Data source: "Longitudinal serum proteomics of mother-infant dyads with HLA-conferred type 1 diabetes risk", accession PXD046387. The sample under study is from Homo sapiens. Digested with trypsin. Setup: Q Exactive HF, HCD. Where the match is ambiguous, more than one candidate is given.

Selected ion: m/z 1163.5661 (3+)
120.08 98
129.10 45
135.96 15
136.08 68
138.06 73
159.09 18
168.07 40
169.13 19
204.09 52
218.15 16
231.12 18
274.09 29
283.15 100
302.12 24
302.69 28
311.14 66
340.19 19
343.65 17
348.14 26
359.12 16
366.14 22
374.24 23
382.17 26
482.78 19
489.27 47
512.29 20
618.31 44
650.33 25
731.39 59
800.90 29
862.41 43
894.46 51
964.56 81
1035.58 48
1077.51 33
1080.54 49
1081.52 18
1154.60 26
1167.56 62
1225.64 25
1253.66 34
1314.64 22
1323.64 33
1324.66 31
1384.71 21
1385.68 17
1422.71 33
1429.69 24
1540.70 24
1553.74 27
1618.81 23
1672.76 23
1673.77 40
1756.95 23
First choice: EKHIDREFVVMFSVVDENFSWYLEDNIK [90%]
PTMs: none; Molecular formula: C160H234N38O48S; Taxon: Homo sapiens; Precursor neutral mass: 3487.676 Da; Order not shown by the fragments: E1-V9, F12-S13, D16-N18, N26-K28
Peak assignments:
120.08 98 imm F
129.10 45 y1-H2O
135.96 15 unknown
136.08 68 imm Y
138.06 73 unknown
159.09 18 imm W
168.07 40 unknown
169.13 19 unknown
204.09 52 unknown
218.15 16 unknown
231.12 18 unknown
274.09 29 unknown
283.15 100 unknown
302.12 24 unknown
302.69 28 unknown
311.14 66 unknown
340.19 19 unknown
343.65 17 unknown
348.14 26 unknown
359.12 16 int. DEN
366.14 22 unknown
374.24 23 y3
382.17 26 unknown
482.78 19 unknown
489.27 47 y4
512.29 20 unknown
618.31 44 y5
650.33 25 unknown
731.39 59 y6
800.90 29 b13-H2O²⁺
862.41 43 unknown
894.46 51 y7
964.56 81 unknown
1035.58 48 unknown
1077.51 33 unknown
1080.54 49 y8
1081.52 18 unknown
1154.60 26 b9
1167.56 62 y9
1225.64 25 unknown
1253.66 34 b10
1314.64 22 y10
1323.64 33 unknown
1324.66 31 unknown
1384.71 21 b11
1385.68 17 unknown
1422.71 33 unknown
1429.69 24 unknown
1540.70 24 y12-NH3
1553.74 27 unknown
1618.81 23 b13
1672.76 23 y13
1673.77 40 y13 isotope
1756.95 23 unknown